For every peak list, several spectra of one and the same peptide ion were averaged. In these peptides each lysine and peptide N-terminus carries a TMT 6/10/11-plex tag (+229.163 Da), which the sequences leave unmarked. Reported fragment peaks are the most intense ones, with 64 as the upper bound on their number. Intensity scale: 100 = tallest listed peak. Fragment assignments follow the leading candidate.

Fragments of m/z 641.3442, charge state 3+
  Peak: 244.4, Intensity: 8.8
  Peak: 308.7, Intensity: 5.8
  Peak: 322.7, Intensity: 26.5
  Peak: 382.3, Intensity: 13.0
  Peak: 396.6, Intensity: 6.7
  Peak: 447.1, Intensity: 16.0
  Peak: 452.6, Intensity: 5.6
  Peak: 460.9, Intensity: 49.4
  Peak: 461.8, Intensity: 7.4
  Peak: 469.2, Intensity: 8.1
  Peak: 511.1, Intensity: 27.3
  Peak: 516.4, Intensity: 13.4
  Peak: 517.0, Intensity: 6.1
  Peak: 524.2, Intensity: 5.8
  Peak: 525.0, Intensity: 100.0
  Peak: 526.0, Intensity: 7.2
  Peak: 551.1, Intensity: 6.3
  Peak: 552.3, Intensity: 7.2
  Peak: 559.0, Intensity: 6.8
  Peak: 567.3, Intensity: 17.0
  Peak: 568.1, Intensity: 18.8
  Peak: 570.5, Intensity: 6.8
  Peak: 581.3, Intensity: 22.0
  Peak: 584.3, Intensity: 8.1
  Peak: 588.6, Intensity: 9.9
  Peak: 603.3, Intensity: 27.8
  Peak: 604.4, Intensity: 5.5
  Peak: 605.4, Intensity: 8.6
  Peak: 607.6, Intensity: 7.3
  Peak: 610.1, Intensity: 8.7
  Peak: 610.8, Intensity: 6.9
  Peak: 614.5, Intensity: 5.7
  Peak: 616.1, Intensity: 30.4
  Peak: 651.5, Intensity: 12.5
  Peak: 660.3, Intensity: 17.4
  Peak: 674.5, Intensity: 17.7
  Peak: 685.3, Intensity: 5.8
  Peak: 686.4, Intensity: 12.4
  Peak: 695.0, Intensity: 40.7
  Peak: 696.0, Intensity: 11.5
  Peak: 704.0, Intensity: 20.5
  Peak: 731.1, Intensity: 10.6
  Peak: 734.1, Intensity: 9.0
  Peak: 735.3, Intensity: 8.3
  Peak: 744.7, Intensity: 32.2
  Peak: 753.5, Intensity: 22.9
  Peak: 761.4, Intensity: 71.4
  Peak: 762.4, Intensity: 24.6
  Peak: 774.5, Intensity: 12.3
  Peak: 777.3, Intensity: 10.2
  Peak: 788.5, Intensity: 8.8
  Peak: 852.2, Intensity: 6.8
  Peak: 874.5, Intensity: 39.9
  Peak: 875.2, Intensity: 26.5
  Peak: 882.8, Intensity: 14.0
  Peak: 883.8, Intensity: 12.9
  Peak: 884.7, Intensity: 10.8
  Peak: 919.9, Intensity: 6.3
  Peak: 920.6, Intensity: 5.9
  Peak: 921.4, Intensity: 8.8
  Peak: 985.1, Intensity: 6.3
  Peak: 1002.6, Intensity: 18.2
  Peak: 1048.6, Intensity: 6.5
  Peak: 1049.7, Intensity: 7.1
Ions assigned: y4 at 516.4, y5 at 603.3, y6 at 674.5, y7 at 761.4, y9 at 1002.6, b3 2+ at 322.7, b5 at 920.6, b5 2+ at 460.9, b6 at 1048.6, b6 2+ at 525.0, b7 2+ at 581.3, b9 2+ at 660.3, b10 2+ at 704.0, b11 2+ at 753.5, b4-NH3 at 774.5, b9-H2O 2+ at 651.5, b10-H2O 2+ at 695.0, b8-H2O 2+ or a3 at 616.1, y8 or b13 2+ at 874.5, y5 13C at 604.4, y7 13C at 762.4
ID: REEFEQISASVLER [99%]
Modified residues: only the fixed ones; Formula: C80[13C]4H137N22[15N]O28; Calculated mass: 1921.0108 Da; Bond coverage: 8 of 13; Residues the ladder does not order: R1-E3, F4-E5, L12-R14

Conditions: This sample is of Zea mays origin. Which fragmentation method? CID. Fragments were measured at unit resolution, so match them within 0.5 m/z.